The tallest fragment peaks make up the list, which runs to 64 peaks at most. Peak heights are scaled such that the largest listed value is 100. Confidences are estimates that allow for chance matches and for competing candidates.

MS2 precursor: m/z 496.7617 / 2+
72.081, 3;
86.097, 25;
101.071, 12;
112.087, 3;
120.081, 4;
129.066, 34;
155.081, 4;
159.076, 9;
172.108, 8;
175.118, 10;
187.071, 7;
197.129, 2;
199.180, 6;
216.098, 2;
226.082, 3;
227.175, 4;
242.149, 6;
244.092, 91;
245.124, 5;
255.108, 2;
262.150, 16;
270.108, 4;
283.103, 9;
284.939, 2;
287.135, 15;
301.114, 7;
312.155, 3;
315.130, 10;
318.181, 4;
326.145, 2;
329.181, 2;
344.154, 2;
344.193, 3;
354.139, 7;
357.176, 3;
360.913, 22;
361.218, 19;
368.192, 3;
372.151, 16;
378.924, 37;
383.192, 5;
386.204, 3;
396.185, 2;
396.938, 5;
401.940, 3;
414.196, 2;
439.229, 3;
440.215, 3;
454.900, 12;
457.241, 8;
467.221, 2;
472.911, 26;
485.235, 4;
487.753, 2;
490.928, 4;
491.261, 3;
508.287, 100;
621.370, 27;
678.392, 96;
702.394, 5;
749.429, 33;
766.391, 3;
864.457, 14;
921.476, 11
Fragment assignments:
| m/z | ion |
|---|---|
| 175.118 | y1 +R |
| 262.150 | y2 +S |
| 361.218 | y3 +V |
| 508.287 | y4 +F |
| 621.370 | y5 +I |
| 678.392 | y6 +G |
| 749.429 | y7 +A |
| 864.457 | y8 +D |
| 921.476 | y9 +G |
| 129.066 | b2 +AG |
| 244.092 | b3 +D |
| 315.130 | b4 +A |
| 372.151 | b5 +G |
| 485.235 | b6 +I |
| 245.124 | y2-NH3 |
| 344.193 | y3-NH3 |
| 491.261 | y4-NH3 |
| 226.082 | b3-H2O |
| 354.139 | b5-H2O |
| 467.221 | b6-H2O |
| 101.071 | a2 |
| 216.098 | a3 |
| 287.135 | a4 |
| 344.154 | a5 |
| 457.241 | a6 |
| 487.753 | prec-H2O 2+ |
| 159.076 | int. DA-CO |
| 187.071 | int. DA |
| 242.149 | int. AGI |
| 301.114 | int. GDAG |
| 318.181 | int. GIF |
| 357.176 | int. DAGI |
| 72.081 | imm. V |
| 86.097 | imm. L/I |
| 112.087 | imm. R-NH3 |
| 120.081 | imm. F |
Ranking:
1. AGDAGIFVSR	almost certain, 99%
PTMs: none; Elemental formula: C43H69N13O14; Calculated monoisotopic mass: 991.5087 Da; Matched intensity: 77%; Bond coverage: 9 of 9; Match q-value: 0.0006

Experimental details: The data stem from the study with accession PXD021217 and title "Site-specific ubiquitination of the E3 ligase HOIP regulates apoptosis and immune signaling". The analysed material came from Homo sapiens. Digestion was done with trypsin. Instrument = Q Exactive; fragmentation = HCD.